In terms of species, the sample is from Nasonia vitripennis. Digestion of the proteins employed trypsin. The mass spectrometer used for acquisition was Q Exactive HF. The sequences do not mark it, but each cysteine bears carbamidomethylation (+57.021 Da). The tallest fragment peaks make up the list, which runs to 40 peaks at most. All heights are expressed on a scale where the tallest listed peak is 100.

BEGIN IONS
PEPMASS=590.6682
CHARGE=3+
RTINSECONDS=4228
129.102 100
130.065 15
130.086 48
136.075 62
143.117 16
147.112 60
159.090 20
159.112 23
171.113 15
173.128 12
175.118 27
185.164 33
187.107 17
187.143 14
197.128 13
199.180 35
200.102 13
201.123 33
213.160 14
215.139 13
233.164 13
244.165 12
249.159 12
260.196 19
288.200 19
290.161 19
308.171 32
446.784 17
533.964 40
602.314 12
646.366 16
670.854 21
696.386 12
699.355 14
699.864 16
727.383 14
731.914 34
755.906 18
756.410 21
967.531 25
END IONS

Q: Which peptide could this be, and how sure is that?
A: GLHAQIEEIRSYLLK
Probability correct: 99%

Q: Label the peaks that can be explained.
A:
mz,ion
129.102,y1-H2O
130.086,y1-NH3
136.075,imm. Y
143.117,a2
147.112,y1
171.113,b2
187.143,y3(2+)
260.196,y2
290.161,b3-H2O
308.171,b3
446.784,y7(2+)
533.964,y13(3+)
699.355,b12(2+)
731.914,y12(2+)
755.906,b13(2+)
756.410,b13(2+) M+1